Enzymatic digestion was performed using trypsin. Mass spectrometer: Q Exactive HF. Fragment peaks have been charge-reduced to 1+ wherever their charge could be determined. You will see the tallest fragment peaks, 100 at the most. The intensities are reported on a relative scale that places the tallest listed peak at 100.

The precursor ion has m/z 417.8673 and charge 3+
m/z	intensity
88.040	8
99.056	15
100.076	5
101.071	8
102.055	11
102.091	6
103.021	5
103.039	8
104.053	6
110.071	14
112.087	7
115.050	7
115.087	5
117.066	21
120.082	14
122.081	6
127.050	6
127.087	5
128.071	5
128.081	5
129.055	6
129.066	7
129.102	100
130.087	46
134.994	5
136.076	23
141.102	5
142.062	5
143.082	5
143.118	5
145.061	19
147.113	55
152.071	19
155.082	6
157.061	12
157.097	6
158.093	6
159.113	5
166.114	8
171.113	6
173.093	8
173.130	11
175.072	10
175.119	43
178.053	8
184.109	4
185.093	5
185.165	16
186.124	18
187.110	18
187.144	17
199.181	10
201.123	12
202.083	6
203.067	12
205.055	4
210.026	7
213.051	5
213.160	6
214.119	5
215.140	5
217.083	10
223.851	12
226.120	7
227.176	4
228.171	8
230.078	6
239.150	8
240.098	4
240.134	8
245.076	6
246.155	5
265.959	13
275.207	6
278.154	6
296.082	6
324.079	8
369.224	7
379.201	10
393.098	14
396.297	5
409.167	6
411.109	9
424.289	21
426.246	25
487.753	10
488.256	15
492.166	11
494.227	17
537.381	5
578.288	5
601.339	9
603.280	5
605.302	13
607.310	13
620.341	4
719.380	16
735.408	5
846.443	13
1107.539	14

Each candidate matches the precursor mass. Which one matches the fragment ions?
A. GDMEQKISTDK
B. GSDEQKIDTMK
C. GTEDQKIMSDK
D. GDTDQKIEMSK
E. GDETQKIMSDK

Choice B, GSDEQKIDTMK. Per candidate, the matched b and y ions number 1 for A, 8 for B, 1 for C, 4 for D and 1 for E.

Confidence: 99%
What each peak is: 129.102 (y1-H2O), 147.113 (y1), 130.087 (y1-NH3), 117.066 (a2), 145.061 (b2), 494.227 (y4), 1107.539 (y9), 846.443 (y7-NH3), 607.310 (y5), 102.055 (E immonium), 487.753 (y8-H2O^2), 379.201 (y3), 101.071 (Q immonium), 88.040 (D immonium), 127.050 (b2-H2O), 278.154 (y2), 104.053 (M immonium), 735.408 (y6)